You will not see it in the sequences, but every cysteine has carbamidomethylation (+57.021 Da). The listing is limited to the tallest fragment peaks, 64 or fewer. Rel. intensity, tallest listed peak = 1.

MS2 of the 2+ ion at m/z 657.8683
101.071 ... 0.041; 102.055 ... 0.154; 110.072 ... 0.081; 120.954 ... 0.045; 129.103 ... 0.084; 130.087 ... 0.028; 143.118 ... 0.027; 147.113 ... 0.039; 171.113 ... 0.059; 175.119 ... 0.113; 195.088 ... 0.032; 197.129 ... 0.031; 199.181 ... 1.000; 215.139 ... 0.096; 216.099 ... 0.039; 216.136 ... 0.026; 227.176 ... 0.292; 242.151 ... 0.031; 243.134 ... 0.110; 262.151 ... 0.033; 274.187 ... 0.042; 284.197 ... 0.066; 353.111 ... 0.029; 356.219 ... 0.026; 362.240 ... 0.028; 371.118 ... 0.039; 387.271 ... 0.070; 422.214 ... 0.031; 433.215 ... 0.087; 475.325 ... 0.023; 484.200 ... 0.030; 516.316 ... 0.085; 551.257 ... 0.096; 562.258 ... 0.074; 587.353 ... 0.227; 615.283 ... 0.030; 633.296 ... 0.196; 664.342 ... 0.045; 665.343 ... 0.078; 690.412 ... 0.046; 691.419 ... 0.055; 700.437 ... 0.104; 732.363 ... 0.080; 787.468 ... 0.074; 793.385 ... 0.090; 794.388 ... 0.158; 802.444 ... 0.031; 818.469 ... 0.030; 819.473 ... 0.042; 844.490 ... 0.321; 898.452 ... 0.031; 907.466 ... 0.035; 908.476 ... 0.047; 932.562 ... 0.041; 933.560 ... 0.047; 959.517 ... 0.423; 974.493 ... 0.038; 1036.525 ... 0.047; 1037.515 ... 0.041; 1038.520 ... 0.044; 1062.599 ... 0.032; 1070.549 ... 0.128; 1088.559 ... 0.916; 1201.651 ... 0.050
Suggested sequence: LIEDGSLAELVR
Reliability: very strong
Alternatives: none
Error: +2.3 ppm
Share of listed intensity explained: 64%
Backbone bonds with an ion: 11 of 11
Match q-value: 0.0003
Protein: Xylose isomerase (RchiOBHm_Chr4g0403601, A0A2P6QTL4)
Precursor neutral mass: 1313.722 Da
Residues the ladder does not order: none
Ion assignments: 102.06 (E immonium) | 175.12 (y1) | 199.18 (a2) | 215.14 (internal IE-28) | 227.18 (b2) | 243.13 (internal IE) | 274.19 (y2) | 356.22 (b3) | 387.27 (y3) | 516.32 (y4) | 587.35 (y5) | 700.44 (y6) | 787.47 (y7) | 844.49 (y8) | 959.52 (y9) | 1070.55 (y10-18) | 1088.56 (y10) | 1201.65 (y11)

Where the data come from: Taxonomy: Rosa x damascena. Sample details: material: stem cell-derived exosome; extract: SDS-PAGE in-gel tryptic digest. The digest was prepared with trypsin. The spectra were recorded on Q Exactive.